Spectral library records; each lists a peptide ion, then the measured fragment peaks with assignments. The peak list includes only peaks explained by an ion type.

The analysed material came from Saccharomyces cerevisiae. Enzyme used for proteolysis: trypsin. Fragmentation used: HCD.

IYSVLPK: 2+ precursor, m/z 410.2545
• 101.108, Intensität 20 = imm K
• 129.103, Intensität 312 = y1-H2O
• 130.087, Intensität 33 = y1-NH3
• 136.076, Intensität 1000 = imm Y
• 147.113, Intensität 111 = y1
• 226.156, Intensität 83 = y2-H2O
• 244.167, Intensität 715 = y2
• 249.161, Intensität 296 = a2
• 277.155, Intensität 32 = b2
• 300.192, Intensität 21 = int(SVL)
• 332.162, Intensität 119 = int(YSV-H2O)
• 350.174, Intensität 46 = int(YSV)
• 357.251, Intensität 96 = y3
• 445.251, Intensität 37 = b4-H2O
• 456.322, Intensität 21 = y4
• 463.256, Intensität 22 = b4
• 543.352, Intensität 229 = y5
• 688.402, Intensität 37 = y6-H2O
• 706.416, Intensität 211 = y6
Estimated confidence: 0.99

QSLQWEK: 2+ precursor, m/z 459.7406
• 101.071, Intensität 795 = a1
• 102.055, Intensität 272 = imm E
• 129.103, Intensität 964 = y1-H2O
• 130.087, Intensität 657 = y1-NH3
• 147.114, Intensität 1000 = y1
• 159.092, Intensität 282 = imm W
• 198.089, Intensität 231 = b2-H2O
• 258.147, Intensität 333 = y2-H2O
• 276.156, Intensität 253 = y2
• 439.229, Intensität 297 = b4-H2O
• 450.735, Intensität 559 = p-H2O²⁺
• 462.239, Intensität 608 = y3
• 573.268, Intensität 463 = y4-NH3
• 590.305, Intensität 386 = y4
• 643.324, Intensität 246 = b5
• 790.396, Intensität 254 = y6
Estimated confidence: 0.99

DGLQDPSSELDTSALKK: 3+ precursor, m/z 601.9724
• 101.072, Intensität 365 = imm Q
• 102.056, Intensität 204 = imm E
• 129.103, Intensität 1000 = y1-H2O
• 130.087, Intensität 213 = y1-NH3
• 147.114, Intensität 797 = y1
• 173.056, Intensität 204 = b2
• 258.146, Intensität 249 = a3
• 275.208, Intensität 216 = y2
• 286.141, Intensität 199 = b3
• 388.295, Intensität 108 = y3
• 537.292, Intensität 248 = y10-H2O²⁺
• 638.347, Intensität 891 = y12²⁺
• 647.413, Intensität 328 = y6
• 695.861, Intensität 283 = y13²⁺
• 750.884, Intensität 156 = y14-H2O²⁺
• 751.383, Intensität 314 = y14-NH3²⁺
• 762.440, Intensität 586 = y7
• 875.519, Intensität 400 = y8
• 1004.555, Intensität 153 = y9
• 1091.608, Intensität 416 = y10
• 1178.623, Intensität 271 = y11
• 1275.683, Intensität 274 = y12
Estimated confidence: 0.99

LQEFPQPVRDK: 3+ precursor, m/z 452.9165
• 101.071, Intensität 217 = imm Q
• 102.055, Intensität 48 = imm E
• 120.081, Intensität 330 = imm F
• 129.103, Intensität 396 = y1-H2O
• 130.087, Intensität 142 = y1-NH3
• 147.114, Intensität 153 = y1
• 197.131, Intensität 48 = int(PV)
• 198.126, Intensität 104 = int(PQ-CO)
• 225.125, Intensität 94 = b2-NH3
• 226.120, Intensität 313 = int(PQ)
• 242.151, Intensität 194 = b2
• 258.110, Intensität 75 = int(QE)
• 307.684, Intensität 47 = y5²⁺
• 363.203, Intensität 64 = y6-NH3²⁺
• 371.193, Intensität 112 = b3
• 405.182, Intensität 67 = int(QEF)
• 418.246, Intensität 45 = y3
• 420.243, Intensität 209 = y7²⁺
• 517.315, Intensität 58 = y4
• 518.265, Intensität 85 = b4
• 597.331, Intensität 73 = y5-NH3
• 613.819, Intensität 46 = y10-NH3²⁺
• 614.364, Intensität 1000 = y5
• 725.400, Intensität 96 = y6-NH3
• 742.429, Intensität 104 = y6
• 839.479, Intensität 366 = y7
• 986.555, Intensität 61 = y8
Estimated confidence: 0.99